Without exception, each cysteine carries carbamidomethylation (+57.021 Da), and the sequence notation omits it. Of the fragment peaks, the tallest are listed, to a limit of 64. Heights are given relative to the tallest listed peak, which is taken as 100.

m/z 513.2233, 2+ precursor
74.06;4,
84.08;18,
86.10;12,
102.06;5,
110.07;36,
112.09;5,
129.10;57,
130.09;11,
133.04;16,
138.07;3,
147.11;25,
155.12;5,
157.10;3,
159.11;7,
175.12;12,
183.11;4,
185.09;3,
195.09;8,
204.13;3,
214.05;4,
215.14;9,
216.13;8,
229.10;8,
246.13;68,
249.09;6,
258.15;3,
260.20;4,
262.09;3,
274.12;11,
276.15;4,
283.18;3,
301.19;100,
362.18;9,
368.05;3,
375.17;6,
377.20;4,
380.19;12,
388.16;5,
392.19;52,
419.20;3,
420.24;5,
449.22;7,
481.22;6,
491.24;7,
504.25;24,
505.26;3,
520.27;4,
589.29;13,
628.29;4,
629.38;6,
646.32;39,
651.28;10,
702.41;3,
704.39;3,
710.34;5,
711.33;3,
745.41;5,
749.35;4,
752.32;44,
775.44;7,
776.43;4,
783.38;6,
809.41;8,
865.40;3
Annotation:
147.11,y1 +K
276.15,y2 +E
377.20,y3 +T
491.24,y4 +N
246.13,y4 2+
651.28,y5 +C
752.32,y6 +T
865.40,y7 +L
274.12,b2 +CL
375.17,b3 +T
129.10,y1-H2O
130.09,y1-NH3
258.15,y2-H2O
133.04,a1
74.06,imm T
84.08,imm K-NH3
86.10,imm L/I
102.06,imm E
Sequences that fit:
1. CLTCNTEK, probability 99%
Mods: only the fixed ones | Theoretical neutral mass: 1024.4318 Da | Error: +0.3 ppm | Backbone bonds with an ion: 7 of 7 | Organism: Nasonia vitripennis | Observed mass: 1024.432 Da

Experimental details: Species: Nasonia vitripennis. The peptides come from proteins digested with trypsin. Acquired on Q Exactive HF.